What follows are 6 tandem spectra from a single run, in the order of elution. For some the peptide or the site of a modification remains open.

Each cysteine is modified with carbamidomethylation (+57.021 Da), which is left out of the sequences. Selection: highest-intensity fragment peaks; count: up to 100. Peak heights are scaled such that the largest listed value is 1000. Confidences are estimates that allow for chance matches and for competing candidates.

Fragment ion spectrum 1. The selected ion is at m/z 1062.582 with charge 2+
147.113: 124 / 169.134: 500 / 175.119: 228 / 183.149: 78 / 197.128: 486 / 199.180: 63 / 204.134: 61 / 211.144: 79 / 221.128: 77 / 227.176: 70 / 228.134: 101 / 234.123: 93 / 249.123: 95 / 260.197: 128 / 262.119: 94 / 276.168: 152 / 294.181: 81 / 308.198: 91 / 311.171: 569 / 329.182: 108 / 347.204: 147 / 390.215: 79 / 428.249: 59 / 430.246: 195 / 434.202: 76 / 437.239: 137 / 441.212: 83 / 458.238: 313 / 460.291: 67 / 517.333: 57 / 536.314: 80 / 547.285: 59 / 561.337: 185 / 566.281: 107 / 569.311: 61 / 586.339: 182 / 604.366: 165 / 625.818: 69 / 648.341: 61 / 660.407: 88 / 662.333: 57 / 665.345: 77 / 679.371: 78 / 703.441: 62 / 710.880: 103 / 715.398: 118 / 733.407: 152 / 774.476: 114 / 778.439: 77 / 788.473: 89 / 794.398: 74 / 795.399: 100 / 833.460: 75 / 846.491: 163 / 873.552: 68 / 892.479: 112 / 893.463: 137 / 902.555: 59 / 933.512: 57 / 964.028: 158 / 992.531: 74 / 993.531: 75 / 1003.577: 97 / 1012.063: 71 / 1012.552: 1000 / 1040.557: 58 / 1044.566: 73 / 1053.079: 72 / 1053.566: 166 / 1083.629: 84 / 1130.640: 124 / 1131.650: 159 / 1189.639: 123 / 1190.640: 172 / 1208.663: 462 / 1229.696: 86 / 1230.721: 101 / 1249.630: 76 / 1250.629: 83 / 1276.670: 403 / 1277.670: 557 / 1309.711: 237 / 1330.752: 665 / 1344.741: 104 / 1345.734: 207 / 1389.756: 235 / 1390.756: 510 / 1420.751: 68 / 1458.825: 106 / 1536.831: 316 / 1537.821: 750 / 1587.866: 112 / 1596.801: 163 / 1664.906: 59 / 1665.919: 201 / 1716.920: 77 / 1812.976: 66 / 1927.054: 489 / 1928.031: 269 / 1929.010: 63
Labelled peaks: {"147.113": "y1", "260.197": "y2", "517.333": "y5", "604.366": "y6", "703.441": "y7", "774.476": "y8", "1130.640": "y11", "1229.696": "y12", "1344.741": "y13", "1012.063": "y19++", "197.128": "b2", "294.181": "b3", "536.314": "b5", "665.345": "b6", "778.439": "b7", "893.463": "b8", "992.531": "b9", "1249.630": "b11", "276.168": "b3-H2O", "169.134": "a2", "1053.079": "prec-NH3++", "993.531": "b9 iso1", "1131.650": "y11 iso1", "1250.629": "b11 iso1", "1345.734": "y13 iso1"}
Peptide: VPPLEELDVQEVAVSSAVLK with an M+2 precursor (65%); or VPPLEELDVQ(+0.98)EVAVSSAVLK with an M+1 precursor (35%)
The extra dalton could be deamidation or an isotope peak.

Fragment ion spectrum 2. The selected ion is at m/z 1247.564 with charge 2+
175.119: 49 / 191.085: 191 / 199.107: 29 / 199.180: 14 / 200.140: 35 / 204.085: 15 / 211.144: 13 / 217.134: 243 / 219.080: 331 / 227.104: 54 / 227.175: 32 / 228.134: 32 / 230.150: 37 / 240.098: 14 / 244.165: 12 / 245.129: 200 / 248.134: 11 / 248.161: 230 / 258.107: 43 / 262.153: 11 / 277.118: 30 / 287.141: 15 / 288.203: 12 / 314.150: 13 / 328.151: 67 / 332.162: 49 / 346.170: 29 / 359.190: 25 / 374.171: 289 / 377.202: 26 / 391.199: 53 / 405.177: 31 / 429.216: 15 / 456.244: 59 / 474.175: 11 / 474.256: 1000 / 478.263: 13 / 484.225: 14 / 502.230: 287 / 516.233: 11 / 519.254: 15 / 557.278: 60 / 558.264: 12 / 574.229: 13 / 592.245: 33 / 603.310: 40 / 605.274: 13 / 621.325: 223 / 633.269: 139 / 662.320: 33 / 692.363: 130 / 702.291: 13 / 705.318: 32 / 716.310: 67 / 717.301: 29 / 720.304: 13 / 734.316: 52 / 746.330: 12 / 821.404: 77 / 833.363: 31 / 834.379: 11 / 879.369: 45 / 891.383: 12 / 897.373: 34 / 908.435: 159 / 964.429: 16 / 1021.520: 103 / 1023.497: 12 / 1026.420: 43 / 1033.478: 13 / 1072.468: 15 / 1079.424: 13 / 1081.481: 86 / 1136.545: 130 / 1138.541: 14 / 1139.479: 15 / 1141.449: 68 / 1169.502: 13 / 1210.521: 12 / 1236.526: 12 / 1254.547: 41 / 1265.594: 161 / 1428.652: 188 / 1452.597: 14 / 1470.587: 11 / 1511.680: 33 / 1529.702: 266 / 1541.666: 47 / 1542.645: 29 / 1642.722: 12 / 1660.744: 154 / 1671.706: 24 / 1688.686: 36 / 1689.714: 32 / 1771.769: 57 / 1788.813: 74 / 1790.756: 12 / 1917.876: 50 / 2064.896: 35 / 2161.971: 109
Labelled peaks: {"248.161": "y2", "377.202": "y3", "474.256": "y4", "621.325": "y5", "692.363": "y6", "821.404": "y7", "908.435": "y8", "1021.520": "y9", "1136.545": "y10", "1265.594": "y11", "1428.652": "y12", "1529.702": "y13", "1660.744": "y14", "1788.813": "y15", "2064.896": "y17", "2161.971": "y18", "1081.481": "y18++", "219.080": "b2", "332.162": "b3", "429.216": "b4", "964.429": "b8", "230.150": "y2-H2O", "359.190": "y3-H2O", "456.244": "y4-H2O", "603.310": "y5-H2O", "1511.680": "y13-H2O", "1642.722": "y14-H2O", "1771.769": "y15-NH3", "1072.468": "y18-H2O++", "314.150": "b3-H2O", "1210.521": "b10-H2O", "191.085": "a2", "199.107": "int(PE-CO)", "211.144": "int(IP)", "217.134": "int(PF-CO)", "227.104": "int(PE)", "240.098": "int(EQ-H2O)", "245.129": "int(PF)", "258.107": "int(EQ)", "277.118": "int(FE)", "328.151": "int(PET)", "374.171": "int(PFE)", "405.177": "int(FEQ)", "502.230": "int(PFEQ)", "633.269": "int(PFEQM)", "734.316": "int(PFEQMT)"}
Peptide: SMIPFEQMTYEDLSEAFPETK with an M+1 precursor (99%)

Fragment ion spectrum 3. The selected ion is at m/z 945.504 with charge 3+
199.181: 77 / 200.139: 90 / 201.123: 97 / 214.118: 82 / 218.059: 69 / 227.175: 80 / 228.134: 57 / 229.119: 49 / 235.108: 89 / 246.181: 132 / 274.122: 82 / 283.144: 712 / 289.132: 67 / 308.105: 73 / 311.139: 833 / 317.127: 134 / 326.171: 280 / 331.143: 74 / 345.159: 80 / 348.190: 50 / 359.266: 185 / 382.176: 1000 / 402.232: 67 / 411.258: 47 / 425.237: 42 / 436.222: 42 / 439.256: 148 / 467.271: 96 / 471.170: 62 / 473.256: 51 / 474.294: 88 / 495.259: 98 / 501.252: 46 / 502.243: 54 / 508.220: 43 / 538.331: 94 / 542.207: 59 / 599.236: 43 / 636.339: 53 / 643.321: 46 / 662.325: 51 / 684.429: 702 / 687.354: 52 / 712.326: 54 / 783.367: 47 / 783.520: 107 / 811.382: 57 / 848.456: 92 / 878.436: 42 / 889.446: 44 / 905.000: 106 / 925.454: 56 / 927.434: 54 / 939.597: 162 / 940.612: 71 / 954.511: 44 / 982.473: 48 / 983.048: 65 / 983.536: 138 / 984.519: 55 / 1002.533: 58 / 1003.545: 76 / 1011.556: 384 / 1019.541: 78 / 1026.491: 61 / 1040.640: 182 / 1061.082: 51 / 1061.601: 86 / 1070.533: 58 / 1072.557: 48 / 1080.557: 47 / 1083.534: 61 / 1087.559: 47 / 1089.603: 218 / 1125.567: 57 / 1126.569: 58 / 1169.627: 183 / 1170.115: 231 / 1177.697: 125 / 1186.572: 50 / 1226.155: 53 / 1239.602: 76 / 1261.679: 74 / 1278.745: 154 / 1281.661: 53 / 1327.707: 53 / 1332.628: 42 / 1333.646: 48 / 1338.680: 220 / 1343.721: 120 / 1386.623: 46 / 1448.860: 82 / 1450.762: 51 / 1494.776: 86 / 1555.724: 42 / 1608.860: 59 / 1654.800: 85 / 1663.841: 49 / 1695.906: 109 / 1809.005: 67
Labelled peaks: {"246.181": "y2", "359.266": "y3", "474.294": "y4", "684.429": "y6", "939.597": "y9", "1040.640": "y10", "1177.697": "y11", "1278.745": "y12", "1448.860": "y14", "1608.860": "y15", "1695.906": "y16", "848.456": "y16++", "1809.005": "y17", "905.000": "y17++", "983.048": "y19++", "1011.556": "y20++", "1061.082": "y21++", "1089.603": "y22++", "1169.627": "y23++", "1226.155": "y24++", "1261.679": "y25++", "311.139": "b2", "382.176": "b3", "495.259": "b4", "811.382": "b7", "283.144": "a2", "201.123": "int(LS)", "214.118": "int(GVG)", "218.059": "int(CG)", "229.119": "int(LD)", "235.108": "int(YA)", "274.122": "int(LC)", "317.127": "int(CGV)", "326.171": "int(PLD)", "331.143": "int(LCG)", "345.159": "int(ALC)", "348.190": "int(YAL)", "425.237": "int(VPLD)", "439.256": "int(PLDL)", "508.220": "int(YALC)"}
Peptide: FYALCGVGGVLSCGLTHTGVVPLDLVK with an M+2 precursor (99%)
Protein match: Solute carrier family 25 member 3 (SLC25A3, A0A674H361) | Location: 61-87

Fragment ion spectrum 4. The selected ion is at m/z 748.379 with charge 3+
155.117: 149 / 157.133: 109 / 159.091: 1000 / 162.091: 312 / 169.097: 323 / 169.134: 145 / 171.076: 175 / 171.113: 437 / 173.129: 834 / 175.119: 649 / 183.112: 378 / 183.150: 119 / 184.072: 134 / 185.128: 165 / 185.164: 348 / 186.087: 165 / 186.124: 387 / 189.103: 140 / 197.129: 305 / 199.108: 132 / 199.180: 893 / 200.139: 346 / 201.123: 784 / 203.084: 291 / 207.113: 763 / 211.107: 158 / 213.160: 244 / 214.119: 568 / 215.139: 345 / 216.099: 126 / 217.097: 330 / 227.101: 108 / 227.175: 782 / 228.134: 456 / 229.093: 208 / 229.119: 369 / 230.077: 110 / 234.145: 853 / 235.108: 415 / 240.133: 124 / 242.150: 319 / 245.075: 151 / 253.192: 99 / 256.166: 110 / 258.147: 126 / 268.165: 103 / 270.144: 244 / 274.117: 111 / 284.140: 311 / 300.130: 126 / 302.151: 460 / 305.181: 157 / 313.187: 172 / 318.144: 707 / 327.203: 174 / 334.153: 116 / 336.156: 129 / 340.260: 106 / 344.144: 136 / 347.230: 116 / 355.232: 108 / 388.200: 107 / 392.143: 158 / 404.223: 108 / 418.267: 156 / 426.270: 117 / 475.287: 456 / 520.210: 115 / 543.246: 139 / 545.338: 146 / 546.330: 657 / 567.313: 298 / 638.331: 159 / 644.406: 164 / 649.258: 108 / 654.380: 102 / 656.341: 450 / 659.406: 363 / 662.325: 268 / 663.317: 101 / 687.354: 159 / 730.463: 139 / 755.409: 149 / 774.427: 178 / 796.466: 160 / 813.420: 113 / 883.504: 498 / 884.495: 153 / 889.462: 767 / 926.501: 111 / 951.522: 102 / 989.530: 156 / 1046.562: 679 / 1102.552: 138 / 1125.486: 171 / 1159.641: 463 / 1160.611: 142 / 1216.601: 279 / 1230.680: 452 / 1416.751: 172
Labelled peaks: {"234.145": "y2", "305.181": "y3", "418.267": "y4", "546.330": "y5", "659.406": "y6", "796.466": "y7", "883.504": "y8", "1046.562": "y9", "1159.641": "y10", "1230.680": "y11", "1416.751": "y12", "235.108": "b2", "336.156": "b3", "201.123": "y4-NH3++", "217.097": "b2-H2O", "318.144": "b3-H2O", "207.113": "a2", "313.187": "int(QLA)", "344.144": "int(VED)", "355.232": "int(IQL)", "392.143": "int(EDF)", "426.270": "int(IQLA)", "159.091": "imm W"}
Peptide: FSTVEDFWALYSHIQLASK with an M+1 precursor (99%)
Protein match: Eukaryotic translation initiation factor 4E family member 1B (EIF4E1B, A0A674H9T1) | Location: 106-124

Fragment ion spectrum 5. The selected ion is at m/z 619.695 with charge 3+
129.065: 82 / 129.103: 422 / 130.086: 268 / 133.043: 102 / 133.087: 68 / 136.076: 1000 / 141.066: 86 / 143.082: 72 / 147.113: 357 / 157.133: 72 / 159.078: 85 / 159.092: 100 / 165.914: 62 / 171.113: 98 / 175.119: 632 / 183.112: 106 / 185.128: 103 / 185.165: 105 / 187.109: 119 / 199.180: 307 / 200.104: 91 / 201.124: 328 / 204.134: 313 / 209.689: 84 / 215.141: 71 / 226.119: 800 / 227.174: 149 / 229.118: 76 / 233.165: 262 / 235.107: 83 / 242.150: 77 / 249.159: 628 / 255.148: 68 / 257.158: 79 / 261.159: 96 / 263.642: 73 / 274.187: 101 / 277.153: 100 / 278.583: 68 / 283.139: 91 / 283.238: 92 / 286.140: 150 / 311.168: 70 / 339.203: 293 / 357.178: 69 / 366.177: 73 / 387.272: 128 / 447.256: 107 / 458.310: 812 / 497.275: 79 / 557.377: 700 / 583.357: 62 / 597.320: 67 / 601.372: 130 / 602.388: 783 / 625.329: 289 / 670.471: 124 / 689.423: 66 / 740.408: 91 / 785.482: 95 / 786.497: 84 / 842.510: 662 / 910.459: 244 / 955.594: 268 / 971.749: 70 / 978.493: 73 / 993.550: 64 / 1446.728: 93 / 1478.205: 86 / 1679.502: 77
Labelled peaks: {"175.119": "y1", "274.187": "y2", "387.272": "y3", "458.310": "y4", "557.377": "y5", "670.471": "y6", "785.482": "y7", "842.510": "y8", "955.594": "y9", "277.153": "b2", "257.158": "y2-NH3", "249.159": "a2", "286.140": "int(LGD)", "339.203": "int(PQL)", "497.275": "int(PQLSA)", "625.329": "int(PQLSAQ)", "136.076": "imm Y"}
Peptide: LYPQLSAQLGDLVALVR with an M+1 precursor (98%)
Protein match: Dynein axonemal heavy chain 1 (DNAH1, H0Z771) | Location: 1387-1403

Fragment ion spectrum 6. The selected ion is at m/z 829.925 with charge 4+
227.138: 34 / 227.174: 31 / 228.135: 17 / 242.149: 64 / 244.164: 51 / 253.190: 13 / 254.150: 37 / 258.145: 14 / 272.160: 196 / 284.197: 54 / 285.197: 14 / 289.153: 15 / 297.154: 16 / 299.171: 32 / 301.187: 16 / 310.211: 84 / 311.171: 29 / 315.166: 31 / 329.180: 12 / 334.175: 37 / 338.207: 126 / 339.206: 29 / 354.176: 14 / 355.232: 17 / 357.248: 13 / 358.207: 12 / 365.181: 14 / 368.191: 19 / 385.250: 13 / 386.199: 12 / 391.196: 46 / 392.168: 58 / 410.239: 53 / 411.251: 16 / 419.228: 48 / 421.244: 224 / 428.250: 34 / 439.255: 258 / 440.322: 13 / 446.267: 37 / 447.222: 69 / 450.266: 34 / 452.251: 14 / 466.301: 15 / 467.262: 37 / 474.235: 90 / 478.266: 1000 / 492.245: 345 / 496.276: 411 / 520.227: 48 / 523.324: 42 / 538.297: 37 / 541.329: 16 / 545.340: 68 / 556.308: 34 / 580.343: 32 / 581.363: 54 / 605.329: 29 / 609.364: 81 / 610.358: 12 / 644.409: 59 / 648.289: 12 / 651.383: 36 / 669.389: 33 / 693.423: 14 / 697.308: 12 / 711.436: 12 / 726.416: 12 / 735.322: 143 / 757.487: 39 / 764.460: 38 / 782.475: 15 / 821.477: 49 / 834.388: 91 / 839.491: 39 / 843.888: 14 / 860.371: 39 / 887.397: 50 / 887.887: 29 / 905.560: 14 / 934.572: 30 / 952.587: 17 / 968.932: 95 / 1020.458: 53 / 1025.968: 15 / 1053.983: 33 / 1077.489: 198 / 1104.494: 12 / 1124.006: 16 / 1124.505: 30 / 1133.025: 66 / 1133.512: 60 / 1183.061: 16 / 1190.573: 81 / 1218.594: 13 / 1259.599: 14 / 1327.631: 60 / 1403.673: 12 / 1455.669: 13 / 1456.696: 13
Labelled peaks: {"392.168": "y3", "520.227": "y4", "648.289": "y5", "735.322": "y6", "834.388": "y7", "1020.458": "y8", "1077.489": "y9", "1190.573": "y10", "1327.631": "y11", "1455.669": "y12", "843.888": "y14++", "887.397": "y15++", "968.932": "y16++", "1053.983": "y18++", "1104.494": "y19++", "1133.025": "y20++", "242.149": "b3", "299.171": "b4", "386.199": "b5", "556.308": "b7", "669.389": "b8", "782.475": "b9", "839.491": "b10", "952.587": "b11", "1124.006": "y20-H2O++", "1124.505": "y20-NH3++", "368.191": "b5-H2O", "467.262": "b6-H2O", "538.297": "b7-H2O", "651.383": "b8-H2O", "764.460": "b9-H2O", "821.477": "b10-H2O", "934.572": "b11-H2O", "358.207": "a5", "254.150": "int(TGI-H2O)", "258.145": "int(LGS)", "272.160": "int(TGI)", "284.197": "int(VAL)", "297.154": "int(VSQ-H2O)", "315.166": "int(VSQ)", "329.180": "int(ALGS)", "334.175": "int(GIY)", "355.232": "int(ALLG)"}
Peptide: GALGSVALLGLVGTGIYSACQHLGWVSQQGCR with an M+1 precursor (99%)
Protein match: Glutathione S-transferase 3, mitochondrial (MGST3, B5FYR4) | Location: 115-146

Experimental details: Sample from Taeniopygia guttata. Sample details: run type: fraction series; extract: RIPA buffer protein extract, SDS-PAGE in-gel tryptic digest. Proteins were cut into peptides with trypsin. Note that the data were acquired on Q Exactive with HCD fragmentation.